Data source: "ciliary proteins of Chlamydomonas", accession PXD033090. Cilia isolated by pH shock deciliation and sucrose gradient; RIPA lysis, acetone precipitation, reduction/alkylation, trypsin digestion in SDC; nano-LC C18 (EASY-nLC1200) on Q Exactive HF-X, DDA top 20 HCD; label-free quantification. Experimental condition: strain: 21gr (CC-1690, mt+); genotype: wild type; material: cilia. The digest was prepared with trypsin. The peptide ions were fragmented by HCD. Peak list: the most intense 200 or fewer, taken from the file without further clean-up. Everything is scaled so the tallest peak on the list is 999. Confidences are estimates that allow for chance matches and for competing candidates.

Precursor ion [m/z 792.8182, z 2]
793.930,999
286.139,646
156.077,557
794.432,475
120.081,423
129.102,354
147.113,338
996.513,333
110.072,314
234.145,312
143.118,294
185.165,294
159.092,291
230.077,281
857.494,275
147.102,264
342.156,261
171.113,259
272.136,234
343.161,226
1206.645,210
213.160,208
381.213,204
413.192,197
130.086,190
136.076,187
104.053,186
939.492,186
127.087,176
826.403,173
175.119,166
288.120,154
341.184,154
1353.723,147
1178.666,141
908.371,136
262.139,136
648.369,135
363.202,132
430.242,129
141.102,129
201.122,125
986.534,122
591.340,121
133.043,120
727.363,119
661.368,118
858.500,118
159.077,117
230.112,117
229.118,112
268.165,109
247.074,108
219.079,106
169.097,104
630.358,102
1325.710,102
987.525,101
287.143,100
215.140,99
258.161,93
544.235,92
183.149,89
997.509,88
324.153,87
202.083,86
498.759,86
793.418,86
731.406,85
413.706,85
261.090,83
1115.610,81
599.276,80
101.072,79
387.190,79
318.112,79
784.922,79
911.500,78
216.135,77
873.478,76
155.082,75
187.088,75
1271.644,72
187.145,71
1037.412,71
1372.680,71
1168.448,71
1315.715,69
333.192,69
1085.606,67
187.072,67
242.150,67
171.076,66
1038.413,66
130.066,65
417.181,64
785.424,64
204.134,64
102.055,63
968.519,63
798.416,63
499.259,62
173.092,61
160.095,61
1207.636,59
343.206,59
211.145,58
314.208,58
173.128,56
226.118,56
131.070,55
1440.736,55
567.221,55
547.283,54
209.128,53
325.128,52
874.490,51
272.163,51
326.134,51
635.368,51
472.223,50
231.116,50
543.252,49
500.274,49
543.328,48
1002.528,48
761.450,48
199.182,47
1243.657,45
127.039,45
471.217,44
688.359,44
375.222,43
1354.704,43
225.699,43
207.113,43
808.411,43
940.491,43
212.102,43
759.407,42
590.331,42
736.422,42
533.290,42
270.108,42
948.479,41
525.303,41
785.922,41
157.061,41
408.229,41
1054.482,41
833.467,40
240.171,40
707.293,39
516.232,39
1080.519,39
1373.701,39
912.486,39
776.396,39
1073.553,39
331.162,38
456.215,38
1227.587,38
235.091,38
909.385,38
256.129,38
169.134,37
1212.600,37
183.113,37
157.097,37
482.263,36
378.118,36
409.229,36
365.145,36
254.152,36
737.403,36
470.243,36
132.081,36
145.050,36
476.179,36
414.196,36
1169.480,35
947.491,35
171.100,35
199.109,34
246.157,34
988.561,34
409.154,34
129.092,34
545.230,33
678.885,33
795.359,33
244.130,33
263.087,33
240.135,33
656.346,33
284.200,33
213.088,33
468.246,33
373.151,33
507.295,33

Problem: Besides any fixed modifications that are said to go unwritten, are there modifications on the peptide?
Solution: No, none to report.

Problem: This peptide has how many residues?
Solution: 13 residues long.

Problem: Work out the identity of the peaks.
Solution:
y1: 156.077
y2: 342.156
y3: 413.192
y4: 544.235
y5: 707.293
y7: 908.371
y8: 1037.412
y9: 1168.448
b2: 171.113
b3: 286.139
b4: 417.181
a2: 143.118
ADM internal: 318.112
SNY internal: 365.145
DMM internal: 378.118
NYM internal: 409.154
imm. E: 102.055
imm. M: 104.053
imm. H: 110.072
imm. Y: 136.076
imm. W: 159.092
imm. W+i: 160.095
b3+i: 287.143
y3+i: 414.196
y8+i: 1038.413

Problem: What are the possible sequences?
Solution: VADMMESNYMAWH (0.99)